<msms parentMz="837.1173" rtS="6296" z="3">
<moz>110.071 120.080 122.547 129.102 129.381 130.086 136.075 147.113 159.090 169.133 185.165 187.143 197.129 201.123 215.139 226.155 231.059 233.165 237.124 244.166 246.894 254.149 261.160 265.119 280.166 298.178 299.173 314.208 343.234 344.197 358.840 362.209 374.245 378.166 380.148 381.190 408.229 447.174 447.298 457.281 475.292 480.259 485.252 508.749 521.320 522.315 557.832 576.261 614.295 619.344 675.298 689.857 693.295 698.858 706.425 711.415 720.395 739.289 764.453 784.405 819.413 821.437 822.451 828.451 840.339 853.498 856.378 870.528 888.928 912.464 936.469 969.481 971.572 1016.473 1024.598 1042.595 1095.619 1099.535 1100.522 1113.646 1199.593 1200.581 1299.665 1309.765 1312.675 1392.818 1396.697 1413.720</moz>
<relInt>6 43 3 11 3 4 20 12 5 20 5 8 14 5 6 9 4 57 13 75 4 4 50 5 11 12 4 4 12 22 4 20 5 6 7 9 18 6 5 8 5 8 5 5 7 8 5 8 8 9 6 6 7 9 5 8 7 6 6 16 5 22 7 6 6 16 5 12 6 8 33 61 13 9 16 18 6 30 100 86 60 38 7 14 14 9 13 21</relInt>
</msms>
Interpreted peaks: 147.113 (y1 +K); 244.166 (y2 +P); 343.234 (y3 +V); 619.344 (y5 +EF); 720.395 (y6 +T); 821.437 (y7 +T); 936.469 (y8 +D); 1099.535 (y9 +Y); 1200.581 (y10 +T); 1299.665 (y11 +V); 1396.697 (y12 +P); 698.858 (y12^2+); 261.160 (b2 +FL); 408.229 (b3 +F); 521.320 (b4 +L); 870.528 (b7 +IVH); 971.572 (b8 +T); 1042.595 (b9 +A); 1113.646 (b10 +A); 1309.765 (b12 +PV); 129.102 (y1-H2O); 130.086 (y1-NH3); 226.155 (y2-H2O); 689.857 (y12-H2O^2+); 1024.598 (b9-H2O); 1095.619 (b10-H2O); 1392.818 (b13-H2O); 233.165 (a2); 169.133 (internal PV-CO); 197.129 (internal PV); 201.123 (internal VT); 237.124 (internal TY-CO); 265.119 (internal TY); 280.166 (internal PVT-H2O); 298.178 (internal PVT); 344.197 (internal FVP); 374.245 (internal LFL); 378.166 (internal TEF); 380.148 (internal TYD); 381.190 (internal HTAA); 447.174 (internal DTTE); 110.071 (imm. H); 120.080 (imm. F); 136.075 (imm. Y)
Peptide: FLFLIVHTAAPVTYDTTEFVPK
Est. probability: 99%
Modified residues: none | Calculated monoisotopic mass: 2508.3304 Da | Precursor error: -0.2 ppm | Share of listed intensity explained: 61% | Bonds covered: 17 of 21 | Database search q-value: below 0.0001 | Source protein: Myosin H (TGME49_243250, A0A125YQD4) | Protein's organism: Toxoplasma gondii | Order not shown by the fragments: F1-L2, I5-H7, E18-F19
Apparently also in the isolation window: LFTIVMGQGLEYFR [z=2] - 362.209 (b3); 475.292 (b4); 485.252 (y3); 614.295 (y4); 784.405 (y6); 912.464 (y7); 969.481 (y8); 1100.522 (y9); 1199.593 (y10); 1312.675 (y11); 1413.720 (y12)

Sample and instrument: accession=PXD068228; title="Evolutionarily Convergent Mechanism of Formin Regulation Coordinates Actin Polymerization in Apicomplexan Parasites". The specimen is from Toxoplasma gondii ME49. Sample conditions: strain: ME49; extract: in-gel tryptic digest. The protease here was trypsin. Data were collected on Orbitrap Eclipse.